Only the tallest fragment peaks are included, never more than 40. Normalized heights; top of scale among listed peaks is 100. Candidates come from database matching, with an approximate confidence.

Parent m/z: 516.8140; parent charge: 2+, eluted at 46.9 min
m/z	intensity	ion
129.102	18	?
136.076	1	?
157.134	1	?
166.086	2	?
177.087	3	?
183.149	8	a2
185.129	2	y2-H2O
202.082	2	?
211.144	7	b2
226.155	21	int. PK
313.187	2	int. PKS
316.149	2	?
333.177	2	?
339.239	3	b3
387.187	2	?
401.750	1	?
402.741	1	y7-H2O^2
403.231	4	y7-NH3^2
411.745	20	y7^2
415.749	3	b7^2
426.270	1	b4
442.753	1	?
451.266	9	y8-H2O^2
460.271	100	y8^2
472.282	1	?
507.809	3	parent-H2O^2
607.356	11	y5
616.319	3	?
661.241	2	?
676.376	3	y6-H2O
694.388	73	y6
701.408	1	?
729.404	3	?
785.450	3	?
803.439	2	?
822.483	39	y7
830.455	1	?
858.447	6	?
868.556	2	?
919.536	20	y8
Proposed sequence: IPKSFTRLA
How sure: 0.99
Error: +0.7 ppm | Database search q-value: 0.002 | Protein match: Cytochrome P450 2E1 (CYP2E1, P05181) | Position in protein: 53-61 | Taxon: Homo sapiens | Neutral mass: 1031.613 Da | Residues whose order the peaks leave open: F5-R7, L8-A9

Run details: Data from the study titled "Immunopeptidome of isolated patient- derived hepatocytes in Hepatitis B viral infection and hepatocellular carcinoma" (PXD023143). In terms of species, the sample is from Homo sapiens. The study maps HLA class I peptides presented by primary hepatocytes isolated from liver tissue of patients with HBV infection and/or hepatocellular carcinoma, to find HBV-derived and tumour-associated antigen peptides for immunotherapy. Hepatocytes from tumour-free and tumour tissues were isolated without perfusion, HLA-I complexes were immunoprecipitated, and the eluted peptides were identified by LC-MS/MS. Experimental condition: extract: HLA-I bound peptides (immunoprecipitation). No protease step here; the peptides were measured undigested. The spectra come from Orbitrap Fusion Lumos, and fragmentation was by HCD.